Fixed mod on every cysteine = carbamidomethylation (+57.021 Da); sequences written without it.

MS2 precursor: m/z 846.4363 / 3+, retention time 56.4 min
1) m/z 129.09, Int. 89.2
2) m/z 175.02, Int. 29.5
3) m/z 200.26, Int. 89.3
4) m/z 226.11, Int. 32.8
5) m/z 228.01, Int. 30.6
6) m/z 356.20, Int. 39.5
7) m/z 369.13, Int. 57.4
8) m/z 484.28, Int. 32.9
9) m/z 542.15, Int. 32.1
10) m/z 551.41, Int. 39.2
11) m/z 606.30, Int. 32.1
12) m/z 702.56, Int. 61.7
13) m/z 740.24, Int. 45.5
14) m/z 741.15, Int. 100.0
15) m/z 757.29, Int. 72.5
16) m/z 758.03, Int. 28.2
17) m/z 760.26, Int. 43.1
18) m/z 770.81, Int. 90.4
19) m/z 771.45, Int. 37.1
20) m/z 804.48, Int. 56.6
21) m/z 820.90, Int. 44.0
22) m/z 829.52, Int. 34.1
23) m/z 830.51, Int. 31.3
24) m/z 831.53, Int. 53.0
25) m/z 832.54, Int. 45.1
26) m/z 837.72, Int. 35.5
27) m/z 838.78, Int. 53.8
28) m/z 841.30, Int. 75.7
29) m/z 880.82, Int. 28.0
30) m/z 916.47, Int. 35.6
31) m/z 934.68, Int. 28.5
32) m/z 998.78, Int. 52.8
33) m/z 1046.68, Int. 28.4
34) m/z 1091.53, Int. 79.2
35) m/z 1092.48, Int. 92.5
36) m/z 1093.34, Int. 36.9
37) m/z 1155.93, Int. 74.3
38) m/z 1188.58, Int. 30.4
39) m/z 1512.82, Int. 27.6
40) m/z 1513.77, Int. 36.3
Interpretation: NLKWQNIKPQVDEIEFADGHR
Certainty: almost certain
Other contenders: n/a
PTMs: none; Elemental formula: C113H173N33O34; Theoretical neutral mass: 2536.2823 Da; Precursor mass error: +1.9 ppm; Bonds covered: 12 of 20; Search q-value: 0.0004; Source protein: Adenosylhomocysteinase (ahcY, A9VYP7); Taxon: Methylorubrum extorquens
Matched peaks:
y19^3+ 770.81
a2 200.26
y18^2+ 1091.53
y19^2+ 1155.93
y13^2+ 757.29
y6 702.56
y3 369.13
y7 831.53
y17^2+ 998.78
y14^2+ 820.90
b3 356.20
y4 484.28
b2 228.01
y10 1188.58
y1 175.02
y16^2+ 934.68
y13 1512.82

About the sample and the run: Organism(s): Methylorubrum extorquens PA1. Sample conditions: strain: PA1; material: bacterial cells. For digestion, trypsin was used. Which instrument and fragmentation? Orbitrap Fusion and HCD. Fragment m/z values are accurate only to about 0.5.